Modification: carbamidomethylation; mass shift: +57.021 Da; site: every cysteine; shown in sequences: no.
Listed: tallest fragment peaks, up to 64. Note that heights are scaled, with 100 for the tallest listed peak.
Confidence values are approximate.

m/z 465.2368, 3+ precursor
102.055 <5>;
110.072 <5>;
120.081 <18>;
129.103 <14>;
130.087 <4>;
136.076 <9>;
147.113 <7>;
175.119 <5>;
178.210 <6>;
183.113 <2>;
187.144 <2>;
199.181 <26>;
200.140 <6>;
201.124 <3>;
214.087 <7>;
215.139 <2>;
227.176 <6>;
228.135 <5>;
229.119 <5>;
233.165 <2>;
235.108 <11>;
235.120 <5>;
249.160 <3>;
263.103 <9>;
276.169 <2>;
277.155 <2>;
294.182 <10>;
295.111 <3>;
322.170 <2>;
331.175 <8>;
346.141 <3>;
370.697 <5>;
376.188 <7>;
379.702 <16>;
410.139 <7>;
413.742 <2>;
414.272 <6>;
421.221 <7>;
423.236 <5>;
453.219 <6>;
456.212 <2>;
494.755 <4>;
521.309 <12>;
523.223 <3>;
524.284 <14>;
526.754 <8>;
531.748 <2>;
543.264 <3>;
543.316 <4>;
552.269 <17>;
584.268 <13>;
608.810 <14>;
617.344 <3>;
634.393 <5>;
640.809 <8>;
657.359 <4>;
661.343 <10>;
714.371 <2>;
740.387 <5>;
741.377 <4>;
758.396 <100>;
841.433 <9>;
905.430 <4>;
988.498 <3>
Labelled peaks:
- 175.119: y1 +R
- 276.169: y2 +T
- 423.236: y3 +F
- 524.284: y4 +T
- 661.343: y5 +H
- 331.175: y5++
- 758.396: y6 +P
- 379.702: y6++
- 905.430: y7 +M[Oxidation]
- 453.219: y7++
- 526.754: y8++ +F
- 584.268: y9++ +D
- 640.809: y10++ +L
- 227.176: b2 +IL
- 322.170: y5-H2O++
- 740.387: y6-H2O
- 370.697: y6-H2O++
- 841.433: y7-CH4SO
- 421.221: y7-CH4SO++
- 988.498: y8-CH4SO
- 494.755: y8-CH4SO++
- 552.269: y9-CH4SO++
- 608.810: y10-CH4SO++
- 199.181: a2
- 201.124: internal LD-CO
- 229.119: internal LD
- 235.108: internal DF-CO
- 235.120: internal PH
- 263.103: internal DF
- 295.111: internal FM[Oxidation]
- 376.188: internal LDF
- 410.139: internal DFM[Oxidation]
- 523.223: internal LDFM[Oxidation]
- 110.072: imm H
- 120.081: imm F
Peptide call: ILDFM[Oxidation]PHTFTR (secure, 99%)
Calculated monoisotopic mass: 1392.6860 Da
Explained intensity: 73%
Precursor neutral mass: 1392.689 Da
Residues whose order the peaks leave open: none

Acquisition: The analysed material came from Borreliella burgdorferi. The sample: run type: fraction series; strain: B31-5A4; extract: total proteome, high pH reversed-phase fractionation; fraction: fraction 13.